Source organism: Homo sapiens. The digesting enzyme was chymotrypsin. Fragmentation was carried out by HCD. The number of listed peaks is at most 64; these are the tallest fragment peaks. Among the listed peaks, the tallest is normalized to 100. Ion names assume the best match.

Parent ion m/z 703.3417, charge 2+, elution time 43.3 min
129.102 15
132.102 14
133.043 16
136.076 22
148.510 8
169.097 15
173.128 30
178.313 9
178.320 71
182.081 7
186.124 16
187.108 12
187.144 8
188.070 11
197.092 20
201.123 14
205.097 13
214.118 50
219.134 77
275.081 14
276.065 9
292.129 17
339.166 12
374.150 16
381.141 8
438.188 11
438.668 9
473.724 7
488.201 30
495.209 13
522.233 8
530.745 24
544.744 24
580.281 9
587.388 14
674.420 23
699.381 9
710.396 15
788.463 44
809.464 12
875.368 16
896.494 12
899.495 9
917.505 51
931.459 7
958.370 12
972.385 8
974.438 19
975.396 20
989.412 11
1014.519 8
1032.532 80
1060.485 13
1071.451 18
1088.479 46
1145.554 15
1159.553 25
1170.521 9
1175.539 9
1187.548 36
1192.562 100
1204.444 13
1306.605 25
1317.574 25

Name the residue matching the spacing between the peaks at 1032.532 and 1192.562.
Peak-to-peak difference 160.030; matches cysteine (C) with carbamidomethylation, residue mass 160.031.

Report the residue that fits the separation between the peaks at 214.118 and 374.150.
Subtraction gives 160.032, which matches the residue mass of cysteine (C) with carbamidomethylation (160.031).

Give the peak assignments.
- y(1) +L, 132.10
- y(2) +S, 219.13
- y(5) +RLV, 587.39
- y(6) +S, 674.42
- y(7) +N, 788.46
- y(8) +E, 917.51
- y(9) +D, 1032.53
- y(10) +C[+57.0215], 1192.56
- y(11) +N, 1306.61
- b(2) +VN, 214.12
- b(3) +C[+57.0215], 374.15
- b(8), 975.40
- b(8)(2+), 488.20
- b(9) +L, 1088.48
- b(9)(2+), 544.74
- b(10) +V, 1187.55
- y(2)-H2O, 201.12
- y(8)-H2O, 899.50
- y(9)-H2O, 1014.52
- y(10)-NH3, 1175.54
- b(2)-NH3, 197.09
- b(8)-NH3, 958.37
- b(9)-NH3, 1071.45
- b(10)-NH3, 1170.52
- a(2), 186.12
- a(9), 1060.49
- a(10), 1159.55
- int(VS-H2O), 169.10
- int(VS), 187.11
- int(NC[+57.0215]), 275.08
- int(C[+57.0215]D), 276.07
- C(cam) immonium, 133.04

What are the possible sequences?
VNC[+57.0215]DENSRLVSL (99%)

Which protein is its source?
Polymeric immunoglobulin receptor (PIGR, P01833), residues 518 to 529.

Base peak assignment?
The ion at m/z 1192.562 is y(10), corresponding to the last 10 residues (CDENSRLVSL), charge 1+.

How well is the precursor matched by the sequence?
The theoretical value, m/z 703.3406, yields a relative error of +1.5 ppm.

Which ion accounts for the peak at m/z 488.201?
m/z 488.201 represents b(8)(2+), namely the first 8 residues (VNCDENSR), charge 2+.